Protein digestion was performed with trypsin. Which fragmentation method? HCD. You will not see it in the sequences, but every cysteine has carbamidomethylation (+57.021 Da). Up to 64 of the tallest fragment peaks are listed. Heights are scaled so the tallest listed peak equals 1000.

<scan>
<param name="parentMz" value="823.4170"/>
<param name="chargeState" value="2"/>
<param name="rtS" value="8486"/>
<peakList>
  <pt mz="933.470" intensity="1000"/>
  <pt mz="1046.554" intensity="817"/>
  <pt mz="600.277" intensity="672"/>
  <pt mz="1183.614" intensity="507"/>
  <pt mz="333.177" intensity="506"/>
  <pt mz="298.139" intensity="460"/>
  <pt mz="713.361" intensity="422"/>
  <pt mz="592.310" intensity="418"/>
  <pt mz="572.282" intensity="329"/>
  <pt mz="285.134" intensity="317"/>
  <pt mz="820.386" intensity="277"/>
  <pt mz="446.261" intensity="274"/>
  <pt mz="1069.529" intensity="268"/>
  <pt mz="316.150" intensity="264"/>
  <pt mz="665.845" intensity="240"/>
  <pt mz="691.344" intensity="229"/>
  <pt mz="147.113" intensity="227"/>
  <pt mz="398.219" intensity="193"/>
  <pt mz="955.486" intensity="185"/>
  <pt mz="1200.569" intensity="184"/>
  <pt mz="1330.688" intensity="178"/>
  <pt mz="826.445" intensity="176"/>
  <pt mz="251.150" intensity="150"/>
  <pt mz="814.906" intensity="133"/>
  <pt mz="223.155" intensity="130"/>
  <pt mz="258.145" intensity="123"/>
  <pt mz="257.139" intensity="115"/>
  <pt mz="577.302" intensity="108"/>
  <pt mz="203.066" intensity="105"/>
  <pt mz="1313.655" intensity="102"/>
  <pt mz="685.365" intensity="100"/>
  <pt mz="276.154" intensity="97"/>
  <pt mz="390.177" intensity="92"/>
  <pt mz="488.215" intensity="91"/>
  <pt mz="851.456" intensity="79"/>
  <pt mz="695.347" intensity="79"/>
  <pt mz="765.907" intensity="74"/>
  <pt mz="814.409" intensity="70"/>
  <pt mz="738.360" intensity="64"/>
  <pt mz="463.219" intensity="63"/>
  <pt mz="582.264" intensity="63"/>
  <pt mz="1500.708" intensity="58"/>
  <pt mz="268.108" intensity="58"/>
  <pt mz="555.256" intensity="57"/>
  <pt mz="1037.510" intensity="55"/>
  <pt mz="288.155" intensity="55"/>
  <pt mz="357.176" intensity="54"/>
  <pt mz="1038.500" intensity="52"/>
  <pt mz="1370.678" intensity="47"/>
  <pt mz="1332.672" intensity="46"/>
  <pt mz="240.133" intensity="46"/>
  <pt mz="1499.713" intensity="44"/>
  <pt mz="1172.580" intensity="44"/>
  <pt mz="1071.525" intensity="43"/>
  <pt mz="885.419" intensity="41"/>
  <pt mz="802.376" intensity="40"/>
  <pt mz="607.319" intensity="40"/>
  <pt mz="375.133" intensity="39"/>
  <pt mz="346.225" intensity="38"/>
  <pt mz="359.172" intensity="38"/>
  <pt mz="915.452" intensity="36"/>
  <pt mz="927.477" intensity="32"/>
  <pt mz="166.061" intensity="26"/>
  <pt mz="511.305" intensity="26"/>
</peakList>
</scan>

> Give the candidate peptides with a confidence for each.
  DSIFHILENMLGEK - 99%

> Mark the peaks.
y1 (147.113), b2 (203.066), int HI-CO (223.155), int HI (251.150), int FH-CO (257.139), y2-H2O (258.145), y2 (276.154), int FH (285.134), a3 (288.155), b3-H2O (298.139), b3 (316.150), y3 (333.177), int LEN (357.176), int NML (359.172), int ENM (375.133), int IFH (398.219), y4 (446.261), b4 (463.219), int LENM (488.215), int IFHI (511.305), a5 (572.282), y5 (577.302), b5-H2O (582.264), y10^2+ (592.310), b5 (600.277), y11^2+ (665.845), a6 (685.365), y6 (691.344), b6-H2O (695.347), b6 (713.361), y13^2+ (765.907), y7-H2O (802.376), parent-H2O^2+ (814.409), parent-NH3^2+ (814.906), y7 (820.386), b7 (826.445), y8-H2O (915.452), y8 (933.470), b8 (955.486), y9 (1046.554), b9 (1069.529), a10 (1172.580), y10 (1183.614), b10 (1200.569), b11 (1313.655), y11 (1330.688), b12 (1370.678), b13 (1499.713), b13 M+1 (1500.708)